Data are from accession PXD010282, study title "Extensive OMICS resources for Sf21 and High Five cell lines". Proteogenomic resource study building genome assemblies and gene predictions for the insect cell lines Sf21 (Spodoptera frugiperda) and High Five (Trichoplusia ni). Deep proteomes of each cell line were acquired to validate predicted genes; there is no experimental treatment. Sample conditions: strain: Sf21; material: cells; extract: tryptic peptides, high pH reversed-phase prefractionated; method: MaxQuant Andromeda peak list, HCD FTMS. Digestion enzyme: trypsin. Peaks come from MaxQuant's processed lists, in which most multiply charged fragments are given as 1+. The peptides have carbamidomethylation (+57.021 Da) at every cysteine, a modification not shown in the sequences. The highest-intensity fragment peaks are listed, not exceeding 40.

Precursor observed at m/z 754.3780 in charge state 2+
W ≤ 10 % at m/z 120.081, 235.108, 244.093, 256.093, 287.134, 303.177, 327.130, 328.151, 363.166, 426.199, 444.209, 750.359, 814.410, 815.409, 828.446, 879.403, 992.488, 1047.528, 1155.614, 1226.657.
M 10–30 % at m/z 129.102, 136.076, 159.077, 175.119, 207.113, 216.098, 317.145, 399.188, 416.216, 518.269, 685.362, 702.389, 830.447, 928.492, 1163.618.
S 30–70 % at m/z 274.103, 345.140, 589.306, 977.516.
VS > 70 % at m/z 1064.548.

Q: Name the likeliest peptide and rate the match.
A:
1. TGDAVSFQIATNQR [99%]

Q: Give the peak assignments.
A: 1064.55 y(9)+ | 274.10 b(3)+ | 345.14 b(4)+ | 589.31 y(5)+ | 977.52 y(8)+ | 830.45 y(7)+ | 702.39 y(6)+ | 216.10 internal-TN | 1163.62 y(10)+ | 416.22 a(5)+ | 175.12 y(1)+ | 159.08 b(2)+ | 518.27 y(4)+ | 207.11 internal-SF-CO | 317.15 a(4)+ | 685.36 y(6)-NH3+ | 244.09 internal-GDA | 327.13 b(4)-H2O+ | 235.11 internal-SF | 444.21 b(5)+ | 1047.53 y(9)-NH3+ | 120.08 immonium F | 256.09 b(3)-H2O+ | 287.13 internal-ATN | 426.20 b(5)-H2O+ | 303.18 y(2)+ | 363.17 internal-SFQ

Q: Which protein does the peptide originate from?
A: Cold shock domain-containing protein E1 isoform X1 (LOC118261807, A0A9R0E6D1, Spodoptera frugiperda), residues 221 to 234 (other genes whose proteins hold it: 2).

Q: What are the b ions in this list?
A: b2, b3, b4 and b5.